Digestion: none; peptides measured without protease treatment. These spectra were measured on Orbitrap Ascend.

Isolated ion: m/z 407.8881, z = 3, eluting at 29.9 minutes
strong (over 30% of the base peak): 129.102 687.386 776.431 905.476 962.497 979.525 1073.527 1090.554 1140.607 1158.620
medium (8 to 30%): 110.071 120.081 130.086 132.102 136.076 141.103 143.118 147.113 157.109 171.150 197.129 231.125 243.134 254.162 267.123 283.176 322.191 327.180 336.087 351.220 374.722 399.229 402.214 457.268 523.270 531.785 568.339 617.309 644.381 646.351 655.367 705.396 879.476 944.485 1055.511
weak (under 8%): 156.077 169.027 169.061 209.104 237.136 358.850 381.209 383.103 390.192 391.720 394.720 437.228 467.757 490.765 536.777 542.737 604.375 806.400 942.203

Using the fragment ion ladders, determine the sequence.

The precursor sits at m/z 407.8881 with charge 3+, so the neutral mass is 1220.642 Da.

From the N-terminus, the b series, with one proton (1.007) as its origin:
b2 254.162: +253.155 = possibly P + R (order not shown)
b4 568.339: +314.177 = possibly K + W (order not shown)
b5 705.396: +137.057 = H
b6 776.431: +71.035 = A
b7 905.476: +129.045 = E
b8 962.497: +57.021 = G
b9 1090.554: +128.057 = Q
MH+ - H2O - last b ion: 113.09 = L/I

Sequence with mass gaps: [253.155][314.177]HAEGQL. Mass does not tell L from I, so L stands for either.

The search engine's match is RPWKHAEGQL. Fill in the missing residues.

RP accounts for the 253.155 gap (calc. 253.154).
WK accounts for the 314.177 gap (calc. 314.174).
Its calculated mass is 1220.641 Da, and the precursor gives 1220.642.

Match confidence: 0.99
Fragment matches: b_9+ (1090.554), b_9-NH3+ (1073.527), b_8+ (962.497), b_5-H2O+ (687.386), b_7+ (905.476), b_6+ (776.431), y_1+ (132.102), imm H (110.071), y_2-NH3+ (243.134), b_2+ (254.162), prec-NH3+++ (402.214), b_8-H2O+ (944.485), b_4+ (568.339), b_5+ (705.396), b_9-H2O++ (536.777), b_2-NH3+ (237.136), internal HA (209.104)